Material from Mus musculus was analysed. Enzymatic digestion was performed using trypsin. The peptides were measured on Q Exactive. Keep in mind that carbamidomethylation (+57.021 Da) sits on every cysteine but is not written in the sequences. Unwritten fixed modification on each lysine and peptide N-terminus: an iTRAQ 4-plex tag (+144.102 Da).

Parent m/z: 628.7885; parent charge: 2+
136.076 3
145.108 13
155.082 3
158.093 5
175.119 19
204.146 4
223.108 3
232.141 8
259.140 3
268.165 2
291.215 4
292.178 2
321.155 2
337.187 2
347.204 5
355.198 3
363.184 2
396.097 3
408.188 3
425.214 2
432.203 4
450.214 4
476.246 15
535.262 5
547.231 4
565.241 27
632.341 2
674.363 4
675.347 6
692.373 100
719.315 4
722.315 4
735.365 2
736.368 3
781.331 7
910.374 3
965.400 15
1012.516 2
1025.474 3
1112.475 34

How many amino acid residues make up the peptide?
Residue count: 10.

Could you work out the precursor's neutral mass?
1255.562 Da, from (m/z − 1.00728) × 2.

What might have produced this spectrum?
FGGEMDEATR (prob. 0.99)

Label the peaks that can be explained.
m/z 175.119: y1+
m/z 347.204: y3+
m/z 476.246: y4+
m/z 722.315: y6+
m/z 965.400: y9+
m/z 292.178: b1+
m/z 535.262: b4+
m/z 781.331: b6+
m/z 910.374: b7+
m/z 158.093: y1-NH3+
m/z 259.140: y2-NH3+
m/z 145.108: whole tag

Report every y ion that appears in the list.
y1, y3, y4, y6 and y9.

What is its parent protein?
Aldehyde dehydrogenase family 3 member A2 (Aldh3a2, P47740), residues 302 to 311 (not unique: other genes encoding it, 2).